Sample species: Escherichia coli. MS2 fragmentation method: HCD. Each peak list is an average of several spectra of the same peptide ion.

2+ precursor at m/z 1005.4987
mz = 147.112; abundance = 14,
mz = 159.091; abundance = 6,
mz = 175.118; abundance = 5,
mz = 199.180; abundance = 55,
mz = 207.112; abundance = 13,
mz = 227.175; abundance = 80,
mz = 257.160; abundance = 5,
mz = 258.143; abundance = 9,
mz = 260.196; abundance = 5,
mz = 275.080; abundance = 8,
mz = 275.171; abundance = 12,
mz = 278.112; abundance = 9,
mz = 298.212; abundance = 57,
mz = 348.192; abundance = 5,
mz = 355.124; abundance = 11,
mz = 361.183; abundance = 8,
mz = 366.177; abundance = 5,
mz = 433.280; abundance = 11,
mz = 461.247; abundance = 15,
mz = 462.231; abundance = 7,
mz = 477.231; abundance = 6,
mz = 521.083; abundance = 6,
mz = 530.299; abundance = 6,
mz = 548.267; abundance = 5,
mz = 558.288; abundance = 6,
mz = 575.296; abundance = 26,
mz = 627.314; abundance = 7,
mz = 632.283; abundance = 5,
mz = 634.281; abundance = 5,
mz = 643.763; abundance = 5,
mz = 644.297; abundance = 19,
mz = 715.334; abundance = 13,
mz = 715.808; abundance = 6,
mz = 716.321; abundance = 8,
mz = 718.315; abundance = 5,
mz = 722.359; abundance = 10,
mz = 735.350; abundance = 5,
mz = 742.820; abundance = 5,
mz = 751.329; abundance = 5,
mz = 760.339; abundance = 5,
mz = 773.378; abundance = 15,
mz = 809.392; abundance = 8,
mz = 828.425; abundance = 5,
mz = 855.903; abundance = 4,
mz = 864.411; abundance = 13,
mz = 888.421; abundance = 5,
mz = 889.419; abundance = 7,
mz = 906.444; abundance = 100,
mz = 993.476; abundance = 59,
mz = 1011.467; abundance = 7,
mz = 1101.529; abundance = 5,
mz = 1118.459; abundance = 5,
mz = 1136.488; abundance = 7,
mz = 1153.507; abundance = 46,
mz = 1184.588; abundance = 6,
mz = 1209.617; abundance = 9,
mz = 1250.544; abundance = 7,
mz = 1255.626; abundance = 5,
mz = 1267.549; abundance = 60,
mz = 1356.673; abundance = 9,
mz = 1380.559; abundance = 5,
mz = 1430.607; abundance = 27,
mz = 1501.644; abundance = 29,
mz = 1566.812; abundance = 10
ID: PGKLLAYNC[Carbamidomethyl]SPSFNWQK (very high, 99%)
Modifications: carbamidomethylation on C9; Elemental formula: C92H136N24O25S; Explained intensity: 75%; Cleavages seen: 13 of 16; Residues the ladder does not order: P1-K3
Annotated peaks: y1+ at 147.112; y2+ at 275.171; y3+ at 461.247; y4+ at 575.296; y5+ at 722.359; y6+ at 809.392; y7+ at 906.444; y8+ at 993.476; y9+ at 1153.507; y10+ at 1267.549; y10++ at 634.281; y11+ at 1430.607; y11++ at 715.808; y12+ at 1501.644; y12++ at 751.329; y14++ at 864.411; y2-H2O+ at 257.160; y2-NH3+ at 258.143; y7-NH3+ at 889.419; y9-NH3+ at 1136.488; y12-NH3++ at 742.820; y14-NH3++ at 855.903; internal LL-CO at 199.180; internal LL at 227.175; internal NC[Carbamidomethyl] at 275.080; internal YN at 278.112; internal LLA at 298.212; internal LAY at 348.192; internal LAYN at 462.231; internal PSFNW at 632.283; internal PSFNWQ at 760.339; imm W at 159.091; y11++ isotope at 716.321